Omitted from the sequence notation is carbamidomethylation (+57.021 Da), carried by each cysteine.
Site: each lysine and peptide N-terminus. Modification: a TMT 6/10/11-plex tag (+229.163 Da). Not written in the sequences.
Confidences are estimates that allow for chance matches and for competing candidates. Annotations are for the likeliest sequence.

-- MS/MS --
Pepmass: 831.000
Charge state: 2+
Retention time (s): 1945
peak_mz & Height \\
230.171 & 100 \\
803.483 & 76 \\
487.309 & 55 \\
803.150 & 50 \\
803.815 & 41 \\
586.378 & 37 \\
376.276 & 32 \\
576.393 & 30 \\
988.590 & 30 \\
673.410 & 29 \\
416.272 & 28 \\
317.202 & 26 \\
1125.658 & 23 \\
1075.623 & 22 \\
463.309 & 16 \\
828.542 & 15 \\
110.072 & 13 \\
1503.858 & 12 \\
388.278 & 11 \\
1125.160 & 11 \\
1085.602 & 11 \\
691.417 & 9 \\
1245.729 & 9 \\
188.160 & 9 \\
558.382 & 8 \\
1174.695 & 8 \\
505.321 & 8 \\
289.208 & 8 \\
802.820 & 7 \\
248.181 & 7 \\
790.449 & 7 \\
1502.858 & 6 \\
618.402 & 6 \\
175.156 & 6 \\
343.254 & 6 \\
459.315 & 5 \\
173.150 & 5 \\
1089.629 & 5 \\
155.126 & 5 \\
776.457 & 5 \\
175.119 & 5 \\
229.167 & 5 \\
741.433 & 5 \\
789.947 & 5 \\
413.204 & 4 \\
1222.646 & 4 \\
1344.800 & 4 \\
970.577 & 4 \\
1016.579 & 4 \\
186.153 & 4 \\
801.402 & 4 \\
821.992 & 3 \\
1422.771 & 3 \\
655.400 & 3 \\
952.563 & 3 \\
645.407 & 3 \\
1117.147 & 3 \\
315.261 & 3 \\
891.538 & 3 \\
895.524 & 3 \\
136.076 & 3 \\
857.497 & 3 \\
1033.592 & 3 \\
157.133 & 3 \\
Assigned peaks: y1 at 376.276; y2 at 463.309; y3 at 576.393; y4 at 691.417; y6 at 891.538; y7 at 988.590; y8 at 1075.623; y9 at 1174.695; y10 at 1245.729; y11 at 1344.800; b1 at 317.202; b2 at 416.272; b3 at 487.309; b4 at 586.378; b5 at 673.410; b7 at 857.497; b8 at 970.577; b9 at 1085.602; y3-H2O at 558.382; b5-H2O at 655.400; b8-H2O at 952.563; a1 at 289.208; a2 at 388.278; a3 at 459.315; p-H2O^2 at 821.992; PSLD internal at 413.204; intact tag at 230.171
Assignment: SVAVSPSLDLSK
How sure: secure
PTMs: only the fixed ones; Molecular formula: C68[13C]8H131N15[15N]2O23; Theoretical neutral mass: 1659.9813 Da; From protein: Filamin-A (FLNA, P21333); Position in protein: 962-973; Order not shown by the fragments: none

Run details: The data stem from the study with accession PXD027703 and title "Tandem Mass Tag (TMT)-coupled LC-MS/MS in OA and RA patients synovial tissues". Sample origin: Homo sapiens. Recorded for this sample: run type: fraction series; material: synovial tissue; mixed groups: rheumatoid arthritis pools and osteoarthritis pools; extract: high pH reversed-phase peptide fraction. The digest was prepared with trypsin. Measured on Q Exactive (HCD).